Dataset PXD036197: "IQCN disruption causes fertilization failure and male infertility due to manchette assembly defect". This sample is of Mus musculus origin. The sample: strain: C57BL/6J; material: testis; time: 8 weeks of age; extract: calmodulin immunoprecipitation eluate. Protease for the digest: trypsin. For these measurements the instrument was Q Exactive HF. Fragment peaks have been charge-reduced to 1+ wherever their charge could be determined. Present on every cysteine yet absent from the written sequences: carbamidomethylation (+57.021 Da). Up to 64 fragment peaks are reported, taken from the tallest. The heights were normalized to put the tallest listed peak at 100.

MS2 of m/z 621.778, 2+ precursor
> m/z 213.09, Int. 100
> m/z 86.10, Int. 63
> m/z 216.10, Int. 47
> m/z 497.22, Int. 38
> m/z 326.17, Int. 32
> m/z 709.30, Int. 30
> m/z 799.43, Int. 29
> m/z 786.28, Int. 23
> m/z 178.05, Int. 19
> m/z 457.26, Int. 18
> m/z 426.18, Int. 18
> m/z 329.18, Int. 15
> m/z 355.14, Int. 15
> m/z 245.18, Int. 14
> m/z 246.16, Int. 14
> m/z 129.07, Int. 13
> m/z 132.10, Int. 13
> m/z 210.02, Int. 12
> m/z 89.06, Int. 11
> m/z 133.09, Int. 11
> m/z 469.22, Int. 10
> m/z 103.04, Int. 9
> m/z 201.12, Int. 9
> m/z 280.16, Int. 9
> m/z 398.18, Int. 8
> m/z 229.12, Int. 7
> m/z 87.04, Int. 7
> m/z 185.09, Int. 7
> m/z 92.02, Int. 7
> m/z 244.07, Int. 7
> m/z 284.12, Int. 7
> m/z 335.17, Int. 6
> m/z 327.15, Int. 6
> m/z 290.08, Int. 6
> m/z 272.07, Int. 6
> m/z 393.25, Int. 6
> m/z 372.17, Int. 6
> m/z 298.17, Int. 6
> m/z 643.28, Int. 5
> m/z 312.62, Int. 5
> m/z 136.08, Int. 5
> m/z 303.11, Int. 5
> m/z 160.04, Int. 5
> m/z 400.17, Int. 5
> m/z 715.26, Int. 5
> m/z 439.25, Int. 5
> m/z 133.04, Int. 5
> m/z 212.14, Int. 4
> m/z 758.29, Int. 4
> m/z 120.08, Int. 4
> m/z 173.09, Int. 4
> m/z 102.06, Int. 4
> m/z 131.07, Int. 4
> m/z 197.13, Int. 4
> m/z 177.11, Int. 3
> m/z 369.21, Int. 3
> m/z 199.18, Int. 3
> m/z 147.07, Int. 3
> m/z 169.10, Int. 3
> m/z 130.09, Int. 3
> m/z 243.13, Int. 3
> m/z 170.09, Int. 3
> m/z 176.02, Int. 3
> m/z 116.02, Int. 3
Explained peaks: Imm-L/I = 86.10, a1+ = 102.06, y1+ = 132.10, Imm-C(cam) = 133.04, y2+ = 245.18, b2-H2O+ = 272.07, internal APD = 284.12, b2+ = 290.08, internal CAA = 303.11, internal PDL = 326.17, internal CPP = 355.14, internal PCAA = 400.17, internal PPCA = 426.18, y4-H2O+ = 439.25, y4+ = 457.26, internal PPCAA = 497.22, b6+ = 715.26, b7+ = 786.28
Suggested sequence: ECPPCAAPDLL
Certainty: leaning, 75%